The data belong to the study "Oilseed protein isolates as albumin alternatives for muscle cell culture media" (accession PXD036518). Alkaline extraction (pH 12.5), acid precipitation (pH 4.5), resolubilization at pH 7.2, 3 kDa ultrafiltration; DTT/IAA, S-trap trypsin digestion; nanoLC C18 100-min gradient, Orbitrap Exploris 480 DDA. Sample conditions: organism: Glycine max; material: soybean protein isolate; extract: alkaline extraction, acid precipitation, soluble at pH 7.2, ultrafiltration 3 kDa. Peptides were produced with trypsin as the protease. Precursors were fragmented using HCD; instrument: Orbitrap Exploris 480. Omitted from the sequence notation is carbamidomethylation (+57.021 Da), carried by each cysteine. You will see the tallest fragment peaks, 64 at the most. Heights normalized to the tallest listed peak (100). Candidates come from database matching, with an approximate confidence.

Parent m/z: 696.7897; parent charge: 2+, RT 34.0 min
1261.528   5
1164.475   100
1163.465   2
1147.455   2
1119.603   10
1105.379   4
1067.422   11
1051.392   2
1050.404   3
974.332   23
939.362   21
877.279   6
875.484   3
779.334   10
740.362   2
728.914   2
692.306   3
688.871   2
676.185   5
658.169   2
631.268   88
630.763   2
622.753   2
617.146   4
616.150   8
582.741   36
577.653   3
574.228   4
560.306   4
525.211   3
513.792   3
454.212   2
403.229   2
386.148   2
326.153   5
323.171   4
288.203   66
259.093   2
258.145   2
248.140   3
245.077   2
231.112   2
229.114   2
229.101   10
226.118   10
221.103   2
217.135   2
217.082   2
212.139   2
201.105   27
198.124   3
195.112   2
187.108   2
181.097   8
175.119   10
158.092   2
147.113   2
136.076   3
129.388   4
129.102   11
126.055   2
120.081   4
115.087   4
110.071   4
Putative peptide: MPPQCSCEDIR
Reliability: very strong, 99%
Precursor mass error: +1.2 ppm
Explained intensity: 76%
Bond coverage: 9 of 10
Precursor neutral mass: 1391.565 Da
Cleavage: one end was not made by the enzyme
Explained peaks: 158.092: y1-17, 175.119: y1, 195.112: int. PP, 198.124: int. PQ-28, 201.105: a2, 217.082: int. ED-28, 226.118: int. PQ, 229.101: b2, 245.077: int. ED, 288.203: y2, 323.171: int. PPQ, 326.153: b3, 386.148: int. PQC, 403.229: y3, 454.212: b4, 525.211: y8-18^2, 574.228: y9-17^2, 582.741: y9^2, 622.753: y10-17^2, 631.268: y10^2, 692.306: y5, 779.334: y6, 939.362: y7, 1050.404: y8-17, 1067.422: y8, 1105.379: b9, 1147.455: y9-17, 1164.475: y9, 1261.528: y10